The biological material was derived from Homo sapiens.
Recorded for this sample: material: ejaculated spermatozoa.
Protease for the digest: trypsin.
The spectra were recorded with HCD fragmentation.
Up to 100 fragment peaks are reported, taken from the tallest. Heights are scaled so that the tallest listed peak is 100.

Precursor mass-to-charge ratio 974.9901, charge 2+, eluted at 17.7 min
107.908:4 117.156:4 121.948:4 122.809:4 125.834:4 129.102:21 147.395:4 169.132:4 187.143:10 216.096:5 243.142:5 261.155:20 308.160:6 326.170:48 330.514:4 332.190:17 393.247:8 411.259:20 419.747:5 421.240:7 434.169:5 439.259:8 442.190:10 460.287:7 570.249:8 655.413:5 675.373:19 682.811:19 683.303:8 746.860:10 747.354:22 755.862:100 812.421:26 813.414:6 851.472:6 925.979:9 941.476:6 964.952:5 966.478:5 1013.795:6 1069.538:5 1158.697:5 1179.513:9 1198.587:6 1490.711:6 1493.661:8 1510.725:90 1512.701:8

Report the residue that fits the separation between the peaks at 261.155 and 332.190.
Subtraction gives 71.035, which matches the residue mass of alanine (A) (71.037).

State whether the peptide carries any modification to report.
Yes. Modification list: cyclisation to pyroglutamate on the N-terminus.

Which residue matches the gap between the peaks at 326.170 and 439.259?
The gap comes to 113.089. The residue that fits is leucine or isoleucine (L/I), residue mass 113.084.

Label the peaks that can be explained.
261.155 -> y2 | 332.190 -> y3 | 460.287 -> y4 | 675.373 -> y6 | 941.476 -> y8 | 1069.538 -> y9 | 1198.587 -> y10 | 1510.725 -> y13 | 755.862 -> y13^2+ | 326.170 -> b3 | 439.259 -> b4 | 129.102 -> y1-H2O | 243.142 -> y2-H2O | 746.860 -> y13-H2O^2+ | 747.354 -> y13-NH3^2+ | 308.160 -> b3-H2O | 421.240 -> b4-H2O | 411.259 -> a4 | 966.478 -> parent-NH3^2+ | 216.096 -> internal-SQ | 442.190 -> internal-PSQE | 570.249 -> internal-PSQEQ

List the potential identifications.
[Gln->pyro-Glu]-QITIPSQEQEHSQKANK - confident

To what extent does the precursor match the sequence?
Theoretical m/z = 974.9898, thus error = +0.3 ppm.